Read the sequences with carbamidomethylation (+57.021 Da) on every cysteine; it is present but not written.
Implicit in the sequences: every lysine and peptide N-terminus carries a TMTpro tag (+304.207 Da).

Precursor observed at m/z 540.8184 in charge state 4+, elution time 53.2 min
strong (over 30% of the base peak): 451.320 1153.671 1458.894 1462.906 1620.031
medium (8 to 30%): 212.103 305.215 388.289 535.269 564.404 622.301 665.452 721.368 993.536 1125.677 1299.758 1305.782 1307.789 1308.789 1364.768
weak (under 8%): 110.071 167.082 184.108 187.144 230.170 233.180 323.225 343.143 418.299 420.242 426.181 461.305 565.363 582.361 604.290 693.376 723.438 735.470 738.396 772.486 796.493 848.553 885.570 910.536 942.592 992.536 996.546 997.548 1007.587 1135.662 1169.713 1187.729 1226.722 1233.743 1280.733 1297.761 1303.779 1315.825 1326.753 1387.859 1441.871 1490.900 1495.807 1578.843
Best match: DDSVKPNMTLK (near certain)
Modified residues: only the fixed ones
Formula: C76[13C]21H165N17[15N]6O28S
Monoisotopic mass: 2159.2442 Da
Error: +0.1 ppm
Matched intensity: 43%
Bonds covered: 10 of 10
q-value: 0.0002
Precursor neutral mass: 2159.244 Da
Peak assignments: 305.215 cleaved tag | 343.143 int. PNM | 420.242 b1 | 451.320 y1 | 535.269 b2 | 564.404 y2 | 604.290 b3-H2O | 622.301 b3 | 665.452 y3 | 693.376 a4 | 721.368 b4 | 796.493 y4 | 910.536 y5 | 1007.587 y6 | 1125.677 a5 | 1135.662 b5-H2O | 1153.671 b5 | 1364.768 b7 | 1495.807 b8 | 1578.843 b9-H2O

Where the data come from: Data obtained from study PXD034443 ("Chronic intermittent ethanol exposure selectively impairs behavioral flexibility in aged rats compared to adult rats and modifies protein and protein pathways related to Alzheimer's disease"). Biological source: Rattus norvegicus. The sample: material: hippocampus; time: aged (70 weeks old at start); tmt mix: ethanol gavage and water gavage rats; fraction: 7. Protease for the digest: trypsin. Instrument of acquisition: Q Exactive HF.